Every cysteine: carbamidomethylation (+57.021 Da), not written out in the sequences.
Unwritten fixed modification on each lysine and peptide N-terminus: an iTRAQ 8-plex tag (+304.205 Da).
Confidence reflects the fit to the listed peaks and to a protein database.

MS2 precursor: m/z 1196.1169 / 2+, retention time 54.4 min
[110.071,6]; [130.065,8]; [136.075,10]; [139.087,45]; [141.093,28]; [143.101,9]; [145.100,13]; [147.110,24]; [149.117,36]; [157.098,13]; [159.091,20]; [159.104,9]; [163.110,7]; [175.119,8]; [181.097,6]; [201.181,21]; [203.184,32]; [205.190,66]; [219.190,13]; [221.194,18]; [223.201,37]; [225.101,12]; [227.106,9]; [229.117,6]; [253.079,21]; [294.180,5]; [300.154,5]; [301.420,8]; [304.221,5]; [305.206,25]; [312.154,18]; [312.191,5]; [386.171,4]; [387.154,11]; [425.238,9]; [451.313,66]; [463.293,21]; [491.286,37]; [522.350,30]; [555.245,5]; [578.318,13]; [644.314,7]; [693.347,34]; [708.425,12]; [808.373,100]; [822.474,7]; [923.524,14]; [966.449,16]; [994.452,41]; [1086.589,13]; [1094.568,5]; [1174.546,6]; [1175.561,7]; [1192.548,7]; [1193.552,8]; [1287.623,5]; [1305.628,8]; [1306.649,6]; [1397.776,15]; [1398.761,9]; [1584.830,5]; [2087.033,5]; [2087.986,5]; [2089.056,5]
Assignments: 136.075 imm Y, 159.091 imm W, 294.180 internal PTI-H2O, 312.191 internal PTI, 451.313 y1+, 463.293 a1+, 491.286 b1+, 522.350 y2+, 578.318 b2+, 693.347 b3+, 708.425 y3+, 808.373 b4+, 822.474 y4+, 923.524 y5+, 966.449 a5+, 994.452 b5+, 1086.589 y6+, 1174.546 b7-H2O+, 1192.548 b7+, 1193.552 b7+ 13C, 1287.623 b8-H2O+, 1305.628 b8+, 1397.776 y9+
Match: WSDDWPTIYTNWAK (99%)
Mods: only the fixed ones | Molecular formula: C99[13C]14H159N25[15N]2O30 | Precursor error: +1.5 ppm | Explained intensity: 45% | Species: Penaeus vannamei | Observed mass: 2390.219 Da | Residues the ladder does not order: P6-T7

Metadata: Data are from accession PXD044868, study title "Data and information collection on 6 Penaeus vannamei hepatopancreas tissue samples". Sample organism: Penaeus vannamei. Recorded for this sample: material: hepatopancreas; treatment: white spot syndrome virus infection; time: 12 h post infection. Digest: trypsin. Spectra were acquired on Q Exactive HF.